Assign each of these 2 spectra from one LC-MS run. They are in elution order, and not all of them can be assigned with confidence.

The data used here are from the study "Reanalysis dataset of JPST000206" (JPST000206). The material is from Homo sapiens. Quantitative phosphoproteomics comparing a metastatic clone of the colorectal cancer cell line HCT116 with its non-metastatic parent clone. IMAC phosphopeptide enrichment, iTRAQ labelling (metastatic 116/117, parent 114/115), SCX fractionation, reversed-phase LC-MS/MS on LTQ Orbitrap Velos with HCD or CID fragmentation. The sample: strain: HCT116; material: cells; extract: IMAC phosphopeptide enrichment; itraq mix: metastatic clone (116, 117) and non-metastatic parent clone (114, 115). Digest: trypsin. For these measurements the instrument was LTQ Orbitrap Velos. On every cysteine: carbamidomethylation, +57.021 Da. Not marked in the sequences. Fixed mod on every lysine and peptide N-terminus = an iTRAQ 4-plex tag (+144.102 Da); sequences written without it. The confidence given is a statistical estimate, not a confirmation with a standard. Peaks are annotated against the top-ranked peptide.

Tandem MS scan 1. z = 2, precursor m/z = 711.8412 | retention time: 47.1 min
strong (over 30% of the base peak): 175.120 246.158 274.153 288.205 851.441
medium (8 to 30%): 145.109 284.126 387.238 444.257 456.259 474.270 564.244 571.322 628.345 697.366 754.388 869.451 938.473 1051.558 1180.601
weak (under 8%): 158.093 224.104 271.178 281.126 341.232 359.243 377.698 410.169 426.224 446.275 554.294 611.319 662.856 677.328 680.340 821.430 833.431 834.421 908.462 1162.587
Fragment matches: cleaved tag (145.109), y1-NH3 (158.093), y1 (175.120), a1 (246.158), y2-NH3 (271.178), b1 (274.153), PGE internal (284.126), y2 (288.205), a2 (359.243), y8-H2O²⁺ (377.698), b2 (387.238), y9-H2O²⁺ (426.224), b3-H3PO4 (456.259), y4 (474.270), y5-NH3 (554.294), y5 (571.322), y6-NH3 (611.319), y6 (628.345), precursor-H3PO4²⁺ (662.856), b6-H3PO4 (697.366), b7-H3PO4 (754.388), b8-H3PO4 (851.441), y9 (869.451), b9-H3PO4 (908.462), y10-H3PO4 (938.473), y11-H3PO4 (1051.558)
Candidate peptides: {"EIS[+79.9663]PGSGPGEIR": "probable"}
Elemental formula: C54[13C]3H96N16[15N]O23P
Calculated mass: 1421.6674 Da
Protein: Band 4.1-like protein 2 (EPB41L2, O43491)
Location: 713-724
Order not fixed by the main ion series: P4-S6, G9-E10

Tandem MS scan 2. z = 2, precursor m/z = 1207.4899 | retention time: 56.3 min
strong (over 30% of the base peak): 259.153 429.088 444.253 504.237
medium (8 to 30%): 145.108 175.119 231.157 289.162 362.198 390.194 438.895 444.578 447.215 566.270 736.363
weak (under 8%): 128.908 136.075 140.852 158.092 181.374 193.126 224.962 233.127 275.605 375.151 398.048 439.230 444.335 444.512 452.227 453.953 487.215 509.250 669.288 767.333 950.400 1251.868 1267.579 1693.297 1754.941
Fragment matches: Imm-Y (136.075), cleaved tag (145.108), y1-NH3 (158.092), y1 (175.119), a1 (231.157), b1 (259.153), y3 (289.162), a2 (362.198), b2 (390.194), b3 (447.215), y4 (452.227), b4-NH3 (487.215), b4 (504.237), y5 (509.250), y6 (566.270)
Candidate peptides: {"NMGGPYGGGNYGPGGS[+79.9663]GGSGGYGGR": "favoured", "NMGGPYGGGNYGPGGSGGS[+79.9663]GGYGGR": "outside chance", "NMGGPYGGGNY[+79.9663]GPGGSGGSGGYGGR": "outside chance"}
Too few site-determining ions to place the modification firmly.
Protein: Heterogeneous nuclear ribonucleoproteins A2/B1 (HNRNPA2B1, P22626)
Location: 326-350